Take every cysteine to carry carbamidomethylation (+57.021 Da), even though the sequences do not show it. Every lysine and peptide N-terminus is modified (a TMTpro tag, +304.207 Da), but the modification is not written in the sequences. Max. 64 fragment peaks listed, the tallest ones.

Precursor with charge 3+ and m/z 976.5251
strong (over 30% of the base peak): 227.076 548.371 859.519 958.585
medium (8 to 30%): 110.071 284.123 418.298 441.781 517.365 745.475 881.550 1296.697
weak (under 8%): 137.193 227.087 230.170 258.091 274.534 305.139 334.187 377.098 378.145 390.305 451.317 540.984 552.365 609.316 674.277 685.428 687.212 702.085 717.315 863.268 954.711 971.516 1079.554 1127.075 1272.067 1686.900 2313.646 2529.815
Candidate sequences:
1. LVLDNVPADFNEPCSAPVHPK (99%)
Modified residues: only the fixed ones; Precursor mass error: +0.9 ppm; Share of listed intensity explained: 72%; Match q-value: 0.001; Precursor neutral mass: 2926.553 Da
Identified fragments:
  110.071 immonium H
  258.091 internal PC
  284.123 internal PAD
  334.187 internal PVH
  390.305 a1
  418.298 b1
  451.317 y1
  517.365 b2
  548.371 y2
  674.277 internal PADFNE
  685.428 y3
  745.475 b4
  859.519 b5
  881.550 y5
  958.585 b6
  1296.697 y9

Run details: The proteins had been digested by trypsin. Tandem mass spectra were obtained on Orbitrap Exploris 480. Processing: isotope clusters collapsed and converted to charge 1; other peaks left as measured.